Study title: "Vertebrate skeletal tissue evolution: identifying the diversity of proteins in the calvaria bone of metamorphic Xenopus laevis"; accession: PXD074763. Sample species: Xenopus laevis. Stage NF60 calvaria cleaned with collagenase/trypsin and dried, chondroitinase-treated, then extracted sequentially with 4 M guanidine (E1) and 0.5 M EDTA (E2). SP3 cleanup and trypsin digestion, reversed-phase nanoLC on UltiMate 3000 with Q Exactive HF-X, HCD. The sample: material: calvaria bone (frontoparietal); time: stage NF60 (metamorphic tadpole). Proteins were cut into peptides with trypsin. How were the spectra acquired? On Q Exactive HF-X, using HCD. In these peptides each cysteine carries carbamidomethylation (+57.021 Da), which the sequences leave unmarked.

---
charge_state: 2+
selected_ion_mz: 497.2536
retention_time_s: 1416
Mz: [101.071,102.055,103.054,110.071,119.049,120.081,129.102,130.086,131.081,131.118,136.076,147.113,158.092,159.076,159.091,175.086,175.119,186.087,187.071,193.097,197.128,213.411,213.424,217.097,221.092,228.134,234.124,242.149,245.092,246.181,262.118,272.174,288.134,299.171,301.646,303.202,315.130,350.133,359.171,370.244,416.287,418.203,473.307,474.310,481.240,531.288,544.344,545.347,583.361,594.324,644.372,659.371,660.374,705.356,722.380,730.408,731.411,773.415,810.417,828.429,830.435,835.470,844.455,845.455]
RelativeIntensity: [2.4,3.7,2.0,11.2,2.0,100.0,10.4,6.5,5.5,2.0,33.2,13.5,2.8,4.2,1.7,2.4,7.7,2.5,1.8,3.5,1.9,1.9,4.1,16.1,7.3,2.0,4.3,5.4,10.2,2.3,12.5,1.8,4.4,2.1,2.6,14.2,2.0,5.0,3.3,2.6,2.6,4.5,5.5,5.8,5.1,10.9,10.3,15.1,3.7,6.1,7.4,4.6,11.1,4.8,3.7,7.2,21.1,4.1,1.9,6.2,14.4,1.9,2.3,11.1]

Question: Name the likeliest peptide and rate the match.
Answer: YGEILQDR - 99%

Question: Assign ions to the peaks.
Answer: {"imm. Y": 136.076, "y7": 830.435, "y4": 531.288, "y1": 175.119, "y5": 644.372, "b2": 221.092, "b3": 350.133, "y3": 418.203, "y6": 773.415, "imm. E": 102.055, "a2": 193.097, "y1-NH3": 158.092, "imm. Q": 101.071}

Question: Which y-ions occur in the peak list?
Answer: y1, y3, y4, y5, y6 and y7.

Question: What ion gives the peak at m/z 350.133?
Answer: What appears at m/z 350.133 is b3, namely the first 3 residues (YGE), charge 1+.